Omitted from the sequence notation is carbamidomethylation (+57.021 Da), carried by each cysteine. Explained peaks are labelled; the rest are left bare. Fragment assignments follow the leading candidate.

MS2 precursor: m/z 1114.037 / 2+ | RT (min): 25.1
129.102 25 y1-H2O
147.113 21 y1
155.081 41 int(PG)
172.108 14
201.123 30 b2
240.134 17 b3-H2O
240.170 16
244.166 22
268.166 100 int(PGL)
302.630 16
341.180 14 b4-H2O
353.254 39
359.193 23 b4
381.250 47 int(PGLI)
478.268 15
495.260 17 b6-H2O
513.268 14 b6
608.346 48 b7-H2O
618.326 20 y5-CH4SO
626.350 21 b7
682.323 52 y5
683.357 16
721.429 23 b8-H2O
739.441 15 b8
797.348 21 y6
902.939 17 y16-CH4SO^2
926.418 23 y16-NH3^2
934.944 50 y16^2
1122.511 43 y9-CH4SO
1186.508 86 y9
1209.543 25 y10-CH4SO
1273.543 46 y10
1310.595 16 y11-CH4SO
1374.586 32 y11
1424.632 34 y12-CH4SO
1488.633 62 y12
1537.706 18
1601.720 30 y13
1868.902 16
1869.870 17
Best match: LSGTPGLINTSPYEDGW[+31.9898]M[+15.9949]IK - 85%
Molecular formula: C98H151N23O34S
Explained intensity: 84%
From protein: Glycine cleavage system H protein (LOC100824105, I1I5A3)
Protein positions: 117-136

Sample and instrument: Source organism: Brachypodium distachyon. Sample details: material: leaf; health: healthy; extract: co-immunoprecipitation eluate, in-gel trypsin digest. Digest: trypsin. Mass spectrometer: Q Exactive HF. Fragmentation method: HCD.